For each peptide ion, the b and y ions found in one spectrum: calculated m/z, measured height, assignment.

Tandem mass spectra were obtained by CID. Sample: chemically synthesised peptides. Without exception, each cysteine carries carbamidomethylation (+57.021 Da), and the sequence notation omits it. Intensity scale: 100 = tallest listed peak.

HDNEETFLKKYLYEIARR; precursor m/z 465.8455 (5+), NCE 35
248.59(6) "b4++"
253.09(4) "b2+"
258.17(11) "y4++"
313.11(1) "b5++"
322.70(3) "y5++"
361.87(10) "y8+++"
363.64(6) "b6++"
367.14(10) "b3+"
402.26(3) "y3+"
404.23(25) "y6++"
414.88(3) "b10+++"
447.27(13) "y10+++"
460.77(4) "y7++"
484.96(34) "y11+++"
493.71(7) "b8++"
496.18(30) "b4+"
533.98(100) "y12+++"
542.30(14) "y8++"
567.67(58) "y13+++"
604.29(14) "b14+++"
606.35(14) "y9++"
610.68(24) "y14+++"
621.81(7) "b10++"
625.22(17) "b5+"
641.99(3) "b15+++"
670.40(13) "y10++"
726.27(3) "b6+"
726.94(4) "y11++"

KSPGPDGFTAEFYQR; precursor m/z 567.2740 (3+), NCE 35
175.12(6) "y1+"
216.13(7) "b2+"
233.62(2) "y3++"
291.65(2) "b6++"
303.18(22) "y2+"
307.16(13) "y4++"
313.19(1) "b3+"
370.21(2) "b4+"
371.68(7) "y5++"
393.69(10) "b8++"
407.20(19) "y6++"
444.22(29) "b9++"
457.72(21) "y7++"
466.24(75) "y3+"
467.26(14) "b5+"
479.74(32) "b10++"
531.26(9) "y8++"
544.26(100) "b11++"
559.77(2) "y9++"
582.29(6) "b6+"
613.31(99) "y4+"
617.79(59) "b12++"
639.31(5) "b7+"
665.81(4) "y11++"
694.32(5) "y12++"
699.32(15) "b13++"
742.35(95) "y5+"
742.84(29) "y13++"
763.35(32) "b14++"
786.38(20) "b8+"
813.39(34) "y6+"
887.43(20) "b9+"
914.44(13) "y7+"
958.46(12) "b10+"
1087.51(6) "b11+"

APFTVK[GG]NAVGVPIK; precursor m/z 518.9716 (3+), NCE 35
169.10(4) "b2+"
257.17(1) "y5++"
260.20(2) "y2+"
306.71(7) "y6++"
316.17(11) "b3+"
342.23(4) "y7++"
357.25(89) "y3+"
379.71(8) "b6++"
399.25(8) "y8++"
417.21(12) "b4+"
436.73(11) "b7++"
456.32(11) "y4+"
472.25(26) "b8++"
513.34(61) "y5+"
550.30(4) "b10++"
569.85(13) "y10++"
599.83(7) "b11++"
612.41(100) "y6+"
620.37(11) "y11++"
648.36(2) "b12++"
683.45(25) "y7+"
693.91(31) "y12++"
704.90(4) "b13++"
742.44(5) "y13++"
758.42(14) "b6+"
797.49(13) "y8+"
872.46(4) "b7+"
943.50(5) "b8+"

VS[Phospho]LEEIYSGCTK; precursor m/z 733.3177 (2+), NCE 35
248.16(2) "y2+"
267.07(4) "b2+"
408.19(6) "y3+"
465.21(24) "y4+"
509.20(7) "b4+"
552.24(43) "y5+"
600.28(3) "y10++"
638.24(9) "b5+"
683.78(22) "y11++"
715.31(100) "y6+"
751.33(4) "b6+"
828.39(31) "y7+"
914.39(4) "b7+"
957.43(24) "y8+"
1001.42(2) "b8+"
1086.48(9) "y9+"
1199.56(4) "y10+"
1319.52(1) "b11+"

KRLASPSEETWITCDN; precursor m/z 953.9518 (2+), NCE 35
408.12(6) "y3+"
469.32(4) "b4+"
509.17(14) "y4+"
556.36(5) "b5+"
622.25(6) "y5+"
643.33(3) "b11++"
699.87(8) "b12++"
740.44(1) "b7+"
750.40(6) "b13++"
808.33(6) "y6+"
830.41(11) "b14++"
869.48(12) "b8+"
887.93(100) "b15++"
889.90(13) "y15++"
909.38(6) "y7+"
998.53(15) "b9+"
1038.42(2) "y8+"
1099.57(8) "b10+"
1285.65(23) "b11+"
1351.55(8) "y11+"
1398.74(54) "b12+"
1438.58(2) "y12+"
1499.79(6) "b13+"
1778.80(1) "y15+"

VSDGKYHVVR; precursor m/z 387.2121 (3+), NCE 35
175.12(4) "y1+"
187.11(6) "b2+"
274.19(2) "y2+"
325.66(2) "b6++"
337.19(2) "y5++"
359.16(4) "b4+"
373.26(4) "y3+"
394.19(2) "b7++"
401.24(1) "y6++"
429.75(21) "y7++"
487.25(81) "b5+"
493.26(2) "b9++"
510.31(3) "y4+"
530.78(100) "y9++"
673.38(2) "y5+"

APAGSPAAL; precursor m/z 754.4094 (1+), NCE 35
240.13(12) "b3+"
274.18(1) "y3+"
297.16(2) "b4+"
371.23(94) "y4+"
384.19(52) "b5+"
458.26(10) "y5+"
481.24(10) "b6+"
515.28(8) "y6+"
552.28(37) "b7+"
586.32(8) "y7+"
623.31(100) "b8+"
683.37(19) "y8+"

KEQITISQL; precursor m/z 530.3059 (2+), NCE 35
258.14(2) "b2+"
260.16(7) "y2+"
347.19(59) "y3+"
357.21(2) "b6++"
386.20(7) "b3+"
400.73(7) "b7++"
460.28(15) "y4+"
464.76(26) "b8++"
499.29(41) "b4+"
561.32(29) "y5+"
600.34(22) "b5+"
674.41(7) "y6+"
713.42(100) "b6+"
800.45(14) "b7+"
802.47(2) "y7+"
928.51(18) "b8+"

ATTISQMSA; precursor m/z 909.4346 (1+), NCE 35
308.13(2) "y3+"
387.22(3) "b4+"
436.19(7) "y4+"
474.26(3) "b5+"
523.22(23) "y5+"
602.31(29) "b6+"
636.30(10) "y6+"
733.35(100) "b7+"
737.35(11) "y7+"
820.39(86) "b8+"
838.40(5) "y8+"

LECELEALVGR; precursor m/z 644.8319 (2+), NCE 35
232.14(27) "y2+"
243.13(12) "b2+"
331.21(30) "y3+"
403.16(16) "b3+"
443.75(4) "y8++"
444.29(27) "y4+"
515.33(51) "y5+"
523.77(100) "y9++"
532.21(16) "b4+"
588.29(11) "y10++"
757.46(45) "y7+"
774.33(16) "b6+"
845.37(22) "b7+"
886.50(18) "y8+"
958.46(22) "b8+"
1046.53(39) "y9+"
1057.52(30) "b9+"
1114.54(3) "b10+"

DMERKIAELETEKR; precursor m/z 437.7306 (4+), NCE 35
175.12(11) "y1+"
247.07(8) "b2+"
258.47(4) "b6+++"
266.61(1) "b4++"
267.16(29) "y4++"
303.21(25) "y2+"
325.16(1) "b8+++"
325.84(1) "y8+++"
330.66(4) "b5++"
331.68(1) "y5++"
363.54(11) "y9+++"
376.12(7) "b3+"
387.20(25) "b6++"
388.22(35) "y6++"
406.23(6) "y10+++"
422.72(4) "b7++"
452.74(31) "y7++"
458.27(76) "y11+++"
487.24(8) "b8++"
488.26(99) "y8++"
501.28(100) "y12+++"
525.27(4) "b13+++"
532.22(4) "b4+"
533.30(28) "y4+"
543.78(18) "b9++"
544.80(22) "y9++"
608.31(12) "b10++"
658.83(1) "b11++"
660.31(19) "b5+"
662.35(11) "y5+"
723.35(3) "b12++"
775.43(6) "y6+"

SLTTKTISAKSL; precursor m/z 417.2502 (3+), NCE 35
201.12(12) "b2+"
253.15(2) "y5++"
360.22(1) "y7++"
373.23(4) "b7++"
474.79(4) "y9++"
505.30(7) "y5+"
516.31(4) "b10++"
525.31(100) "y10++"
559.82(3) "b11++"